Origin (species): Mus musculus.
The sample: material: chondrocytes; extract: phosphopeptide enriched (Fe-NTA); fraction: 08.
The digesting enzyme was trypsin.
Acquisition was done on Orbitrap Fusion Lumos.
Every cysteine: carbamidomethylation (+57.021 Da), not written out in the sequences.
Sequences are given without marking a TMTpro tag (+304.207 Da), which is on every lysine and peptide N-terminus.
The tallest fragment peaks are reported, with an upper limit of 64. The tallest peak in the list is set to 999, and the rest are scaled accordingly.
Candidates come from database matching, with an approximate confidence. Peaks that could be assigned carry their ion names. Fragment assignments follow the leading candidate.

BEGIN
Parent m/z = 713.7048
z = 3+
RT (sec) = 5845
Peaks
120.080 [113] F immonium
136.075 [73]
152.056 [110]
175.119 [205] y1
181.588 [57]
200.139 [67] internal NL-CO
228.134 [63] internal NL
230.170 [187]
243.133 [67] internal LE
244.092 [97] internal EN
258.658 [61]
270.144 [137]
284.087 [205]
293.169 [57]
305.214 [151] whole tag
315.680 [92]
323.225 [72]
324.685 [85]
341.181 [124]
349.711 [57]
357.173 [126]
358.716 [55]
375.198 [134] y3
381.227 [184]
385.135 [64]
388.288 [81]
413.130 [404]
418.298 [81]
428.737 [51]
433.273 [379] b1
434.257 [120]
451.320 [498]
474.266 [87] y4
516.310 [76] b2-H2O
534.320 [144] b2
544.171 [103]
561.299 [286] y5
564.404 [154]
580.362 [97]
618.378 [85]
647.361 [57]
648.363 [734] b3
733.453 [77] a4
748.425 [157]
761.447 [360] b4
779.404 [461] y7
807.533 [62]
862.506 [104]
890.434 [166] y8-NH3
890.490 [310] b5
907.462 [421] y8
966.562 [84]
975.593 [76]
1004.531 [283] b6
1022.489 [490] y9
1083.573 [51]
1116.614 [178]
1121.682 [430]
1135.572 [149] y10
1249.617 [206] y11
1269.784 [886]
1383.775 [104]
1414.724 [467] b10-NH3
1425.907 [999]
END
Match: QTNLENLDQAFSVAER (secure)
Molecular formula: C85[13C]7H148N24[15N]2O32; Precursor error: -0.1 ppm; Explained intensity: 48%; Cleavages seen: 13 of 15; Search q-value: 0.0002; Organism: Mus musculus; Precursor neutral mass: 2138.093 Da